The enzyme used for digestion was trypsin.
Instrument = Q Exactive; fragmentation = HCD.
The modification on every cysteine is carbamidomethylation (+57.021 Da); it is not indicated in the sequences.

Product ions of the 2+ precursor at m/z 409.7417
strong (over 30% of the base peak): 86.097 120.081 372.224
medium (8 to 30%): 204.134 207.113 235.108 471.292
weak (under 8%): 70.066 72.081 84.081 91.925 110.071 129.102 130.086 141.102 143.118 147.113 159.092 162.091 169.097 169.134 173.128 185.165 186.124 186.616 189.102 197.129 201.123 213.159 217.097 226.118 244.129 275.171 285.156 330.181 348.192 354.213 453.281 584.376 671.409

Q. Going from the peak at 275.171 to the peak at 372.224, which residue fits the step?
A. Subtraction gives 97.053, which matches the residue mass of proline (P) (97.053).

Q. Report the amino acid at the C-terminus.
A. Lysine (K)

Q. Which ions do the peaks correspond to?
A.
147.113,y1 +K
204.134,y2 +G
275.171,y3 +A
372.224,y4 +P
186.616,y4^2+
471.292,y5 +V
584.376,y6 +I
671.409,y7 +S
235.108,b2 +FS
348.192,b3 +I
129.102,y1-H2O
130.086,y1-NH3
186.124,y2-H2O
354.213,y4-H2O
217.097,b2-H2O
330.181,b3-H2O
207.113,a2
141.102,internal-PA-CO
169.097,internal-PA
169.134,internal-VP-CO
173.128,internal-SI-CO
185.165,internal-IV-CO
197.129,internal-VP
201.123,internal-SI
213.159,internal-IV
226.118,internal-PAG
70.066,imm P
72.081,imm V
84.081,imm K-NH3
86.097,imm L/I
120.081,imm F

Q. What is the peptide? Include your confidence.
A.
1. FSIVPAGK (99%)

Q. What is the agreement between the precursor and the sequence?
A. A theoretical m/z of 409.7422 puts the error at -1.1 ppm.

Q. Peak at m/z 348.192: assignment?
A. m/z 348.192 is due to b3, that is, the first 3 residues (FSI), charge 1+.

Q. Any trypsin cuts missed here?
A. None present.